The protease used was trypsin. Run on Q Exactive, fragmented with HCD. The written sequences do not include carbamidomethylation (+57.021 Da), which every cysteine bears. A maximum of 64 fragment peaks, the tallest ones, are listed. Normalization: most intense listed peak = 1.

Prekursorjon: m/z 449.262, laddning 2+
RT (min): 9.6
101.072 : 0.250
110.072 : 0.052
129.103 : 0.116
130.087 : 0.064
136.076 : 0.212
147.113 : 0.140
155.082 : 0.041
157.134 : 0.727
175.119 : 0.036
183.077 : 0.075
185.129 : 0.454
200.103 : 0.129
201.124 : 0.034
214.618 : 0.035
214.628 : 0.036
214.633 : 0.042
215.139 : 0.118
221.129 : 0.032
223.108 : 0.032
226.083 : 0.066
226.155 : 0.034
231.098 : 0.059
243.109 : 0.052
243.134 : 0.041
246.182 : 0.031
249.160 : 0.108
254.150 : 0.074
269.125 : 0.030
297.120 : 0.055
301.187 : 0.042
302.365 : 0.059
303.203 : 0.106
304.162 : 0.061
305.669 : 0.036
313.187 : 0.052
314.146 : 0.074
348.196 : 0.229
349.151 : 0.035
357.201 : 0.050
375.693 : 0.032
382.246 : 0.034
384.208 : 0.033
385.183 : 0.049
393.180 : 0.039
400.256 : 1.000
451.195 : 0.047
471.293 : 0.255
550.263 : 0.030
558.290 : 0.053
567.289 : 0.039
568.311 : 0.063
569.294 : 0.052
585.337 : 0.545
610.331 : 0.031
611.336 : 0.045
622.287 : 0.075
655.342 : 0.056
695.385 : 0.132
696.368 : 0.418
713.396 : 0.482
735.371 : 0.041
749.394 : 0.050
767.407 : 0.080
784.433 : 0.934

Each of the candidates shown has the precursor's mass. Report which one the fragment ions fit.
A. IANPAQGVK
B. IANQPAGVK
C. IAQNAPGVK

C = IAQNAPGVK. Per candidate, the matched b and y ions number 7 for A, 8 for B and 11 for C.

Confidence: high
Annotation:
y1 147.113
y2 246.182
y3 303.203
y4 400.256
y5 471.293
y6 585.337
y7 713.396
y7++ 357.201
y8 784.433
b2 185.129
b3 313.187
y1-H2O 129.103
y1-NH3 130.087
y4-H2O 382.246
y6-NH3 568.311
y7-NH3 696.368
y8-NH3 767.407
y8-NH3++ 384.208
a2 157.134
internal PG 155.082
internal AQ 200.103
internal QN 243.109
internal PGV 254.150
internal AQN 314.146
internal AQNA 385.183
Imm-Q 101.072